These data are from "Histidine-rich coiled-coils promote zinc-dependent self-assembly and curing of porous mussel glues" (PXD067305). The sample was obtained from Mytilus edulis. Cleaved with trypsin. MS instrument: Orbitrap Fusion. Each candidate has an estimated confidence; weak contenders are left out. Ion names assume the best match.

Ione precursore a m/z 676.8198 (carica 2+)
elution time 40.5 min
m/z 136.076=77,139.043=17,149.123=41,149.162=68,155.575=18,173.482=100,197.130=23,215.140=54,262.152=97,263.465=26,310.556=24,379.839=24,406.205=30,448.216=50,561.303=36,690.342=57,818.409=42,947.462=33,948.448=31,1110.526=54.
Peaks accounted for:
262.152 y2 +SR
448.216 y4 +AD
561.303 y5 +I
690.342 y6 +E
818.409 y7 +Q
947.462 y8 +E
1110.526 y9 +Y
406.205 b3 +ELY
215.140 a2
136.076 Y immonium
Sequence: ELYEQEIADSR (confident, 99%)
Modified residues: none; Molecular formula: C57H89N15O23; Precursor error: -0.4 ppm; Matched intensity: 59%; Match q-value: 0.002; Source protein: Uncharacterized protein (MEDL_49925, A0A8S3TVE5); Position in protein: 129-139; Organism: Mytilus edulis; Order taken from the database: E1-L2, A8-D9, S10-R11